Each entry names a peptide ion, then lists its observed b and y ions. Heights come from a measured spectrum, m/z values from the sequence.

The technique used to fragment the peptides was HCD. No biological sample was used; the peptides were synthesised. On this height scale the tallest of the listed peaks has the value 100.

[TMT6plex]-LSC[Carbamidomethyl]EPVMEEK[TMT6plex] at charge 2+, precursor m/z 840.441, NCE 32
(343.25) 51 (b1)
(376.28) 46 (y1)
(430.29) 26 (b2)
(481.26) 2 (y6 2+)
(505.32) 34 (y2)
(590.32) 24 (b3)
(634.36) 26 (y3)
(719.36) 81 (b4)
(765.40) 38 (y4)
(816.41) 14 (b5)
(864.47) 7 (y5)
(915.48) 27 (b6)
(961.52) 100 (y6)
(1046.52) 18 (b7)
(1090.57) 13 (y7)
(1175.56) 19 (b8)
(1250.60) 16 (y8)
(1304.61) 17 (b9)
(1337.63) 43 (y9)

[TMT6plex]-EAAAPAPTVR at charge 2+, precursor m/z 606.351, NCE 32
(175.12) 46 (y1)
(274.19) 5 (y2)
(320.69) 2 (y6 2+)
(359.21) 44 (b1)
(430.25) 28 (b2)
(472.29) 9 (y4)
(501.29) 42 (b3)
(543.32) 2 (y5)
(572.32) 90 (b4)
(640.38) 59 (y6)
(669.38) 9 (b5)
(711.41) 30 (y7)
(740.41) 100 (b6)
(782.45) 37 (y8)
(853.49) 68 (y9)
(938.51) 23 (b8)
(1037.58) 18 (b9)

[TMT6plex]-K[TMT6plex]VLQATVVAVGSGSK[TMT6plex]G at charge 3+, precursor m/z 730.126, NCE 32
(294.22) 6 (b1 2+)
(343.75) 2 (b2 2+)
(400.29) 8 (b3 2+)
(433.30) 8 (y2)
(446.26) 2 (y8 2+)
(464.32) 25 (b4 2+)
(499.84) 31 (b5 2+)
(520.33) 10 (y3)
(550.37) 90 (b6 2+)
(577.35) 17 (y4)
(587.43) 8 (b1)
(599.90) 94 (b7 2+)
(649.43) 83 (b8 2+)
(664.38) 19 (y5)
(684.95) 71 (b9 2+)
(686.50) 2 (b2)
(721.40) 100 (y6)
(734.49) 8 (b10 2+)
(763.00) 6 (b11 2+)
(799.58) 2 (b3)
(820.47) 31 (y7)
(891.51) 33 (y8)
(927.64) 6 (b4)
(990.58) 21 (y9)
(998.68) 6 (b5)
(1089.65) 4 (y10)
(1099.72) 6 (b6)
(1198.79) 4 (b7)
(1368.90) 2 (b9)

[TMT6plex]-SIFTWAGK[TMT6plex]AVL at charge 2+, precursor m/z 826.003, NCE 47
(231.17) 10 (y2)
(317.20) 100 (b1)
(430.29) 52 (b2)
(577.35) 43 (b3)
(659.47) 3 (y4)
(675.40) 2 (b8 2+)
(678.40) 30 (b4)
(716.49) 9 (y5)
(787.52) 6 (y6)
(864.48) 8 (b5)
(935.52) 6 (b6)
(973.60) 3 (y7)
(992.54) 4 (b7)

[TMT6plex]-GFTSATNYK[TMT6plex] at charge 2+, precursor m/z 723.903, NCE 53
(287.19) 100 (b1)
(376.28) 25 (y1)
(434.26) 39 (b2)
(535.31) 30 (b3)
(539.34) 8 (y2)
(622.34) 28 (b4)
(653.38) 2 (y3)
(693.38) 6 (b5)
(754.43) 1 (y4)
(794.42) 2 (b6)
(908.47) 1 (b7)

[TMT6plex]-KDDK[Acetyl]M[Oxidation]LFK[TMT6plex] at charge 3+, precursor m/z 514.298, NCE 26
(318.72) 2 (y3 2+)
(376.28) 100 (y1)
(379.72) 37 (b4 2+)
(392.24) 10 (y4 2+)
(453.23) 51 (b5 2+)
(473.29) 6 (b2)
(477.29) 6 (y5 2+)
(509.78) 17 (b6 2+)
(523.34) 87 (y2)
(583.31) 3 (b7 2+)
(588.32) 11 (b3)
(636.43) 43 (y3)
(758.42) 20 (b4)
(783.46) 10 (y4)
(905.46) 6 (b5)

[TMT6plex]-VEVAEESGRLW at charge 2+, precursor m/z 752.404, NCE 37
(205.10) 52 (y1)
(318.18) 17 (y2)
(329.24) 70 (b1)
(458.28) 95 (b2)
(531.30) 8 (y4)
(557.35) 57 (b3)
(593.82) 100 (b9 2+)
(618.34) 62 (y5)
(628.39) 63 (b4)
(650.36) 21 (b10 2+)
(747.38) 40 (y6)
(757.43) 85 (b5)
(876.42) 21 (y7)
(886.47) 80 (b6)
(947.46) 56 (y8)
(973.50) 24 (b7)
(1030.53) 24 (b8)
(1046.53) 73 (y9)
(1175.57) 78 (y10)

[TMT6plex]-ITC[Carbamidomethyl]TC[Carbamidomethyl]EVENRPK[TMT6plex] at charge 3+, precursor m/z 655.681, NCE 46
(237.17) 4 (y2 2+)
(315.22) 4 (y3 2+)
(343.25) 38 (b1)
(372.24) 19 (y4 2+)
(376.28) 32 (y1)
(444.30) 27 (b2)
(473.33) 100 (y2)
(486.30) 6 (y6 2+)
(604.33) 25 (b3)
(705.38) 18 (b4)
(743.47) 10 (y4)
(761.37) 5 (y10 2+)
(811.90) 4 (y11 2+)
(865.41) 12 (b5)
(872.52) 5 (y5)
(971.58) 9 (y6)
(994.45) 20 (b6)
(1093.52) 5 (b7)
(1100.63) 5 (y7)
(1260.66) 8 (y8)
(1361.70) 8 (y9)
(1521.74) 4 (y10)

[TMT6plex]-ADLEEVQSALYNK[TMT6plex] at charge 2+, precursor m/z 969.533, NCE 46
(301.21) 20 (b1)
(376.28) 13 (y1)
(416.23) 100 (b2)
(490.32) 10 (y2)
(529.32) 20 (b3)
(653.38) 6 (y3)
(658.36) 35 (b4)
(766.47) 1 (y4)
(787.40) 34 (b5)
(886.47) 8 (b6)
(1014.53) 4 (b7)
(1101.56) 1 (b8)

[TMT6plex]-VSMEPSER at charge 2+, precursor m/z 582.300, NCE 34
(175.12) 53 (y1)
(304.16) 2 (y2)
(329.24) 27 (b1)
(416.27) 9 (b2)
(488.25) 78 (y4)
(547.31) 18 (b3)
(617.29) 5 (y5)
(676.35) 100 (b4)
(748.33) 5 (y6)
(835.36) 40 (y7)
(860.44) 12 (b6)
(989.48) 24 (b7)

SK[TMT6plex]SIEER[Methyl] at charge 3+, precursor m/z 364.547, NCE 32
(189.13) 39 (y1)
(223.15) 3 (b2 2+)
(318.18) 39 (y2)
(445.30) 78 (b2)
(447.22) 100 (y3)
(502.80) 7 (y6 2+)
(532.33) 38 (b3)
(560.30) 13 (y4)
(647.34) 32 (y5)